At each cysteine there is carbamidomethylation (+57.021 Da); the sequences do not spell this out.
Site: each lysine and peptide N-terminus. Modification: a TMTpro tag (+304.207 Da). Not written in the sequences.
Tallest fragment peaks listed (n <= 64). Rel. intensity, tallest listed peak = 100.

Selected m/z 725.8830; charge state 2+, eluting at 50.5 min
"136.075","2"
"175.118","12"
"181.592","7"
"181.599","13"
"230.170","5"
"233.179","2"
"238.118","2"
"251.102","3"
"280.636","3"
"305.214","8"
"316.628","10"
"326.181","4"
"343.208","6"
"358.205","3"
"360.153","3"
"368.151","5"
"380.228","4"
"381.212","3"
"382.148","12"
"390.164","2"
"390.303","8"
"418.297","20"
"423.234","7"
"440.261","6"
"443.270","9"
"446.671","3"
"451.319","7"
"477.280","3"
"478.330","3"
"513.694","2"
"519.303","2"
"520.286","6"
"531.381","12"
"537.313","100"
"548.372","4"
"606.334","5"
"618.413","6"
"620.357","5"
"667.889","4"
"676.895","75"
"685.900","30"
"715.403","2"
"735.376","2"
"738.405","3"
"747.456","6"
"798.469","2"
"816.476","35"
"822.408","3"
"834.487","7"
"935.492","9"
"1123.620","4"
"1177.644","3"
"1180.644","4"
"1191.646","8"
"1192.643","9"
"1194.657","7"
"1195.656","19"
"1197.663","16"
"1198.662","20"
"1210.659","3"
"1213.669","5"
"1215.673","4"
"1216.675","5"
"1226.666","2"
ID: ILSES[+79.9663]PPPAR
Probability: 99%
Not ruled out: none close
Chemical formula: C55[13C]7H105N14[15N]2O21P
Monoisotopic mass: 1449.7553 Da
Mass error: -2.7 ppm
Share of listed intensity explained: 55%
Bonds covered: 8 of 9
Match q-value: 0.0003
Species: Mus musculus
Precursor neutral mass: 1449.751 Da
Ions assigned:
175.118  y1
305.214  intact tag
326.181  y3-NH3
343.208  y3
390.303  a1
418.297  b1
423.234  y4-NH3
440.261  y4
520.286  y5-NH3
531.381  b2
537.313  y5
606.334  y6-H3PO4
618.413  b3
676.895  precursor-H3PO4²⁺
735.376  y7-H3PO4
747.456  b4
816.476  b5-H3PO4
822.408  y8-H3PO4
935.492  y9-H3PO4

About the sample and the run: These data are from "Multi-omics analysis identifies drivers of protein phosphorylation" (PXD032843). Species sampled: Mus musculus. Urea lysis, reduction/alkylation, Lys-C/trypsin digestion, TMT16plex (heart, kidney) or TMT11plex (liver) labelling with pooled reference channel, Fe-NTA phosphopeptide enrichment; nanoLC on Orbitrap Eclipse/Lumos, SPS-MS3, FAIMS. The protease here was trypsin. Which fragmentation method? HCD.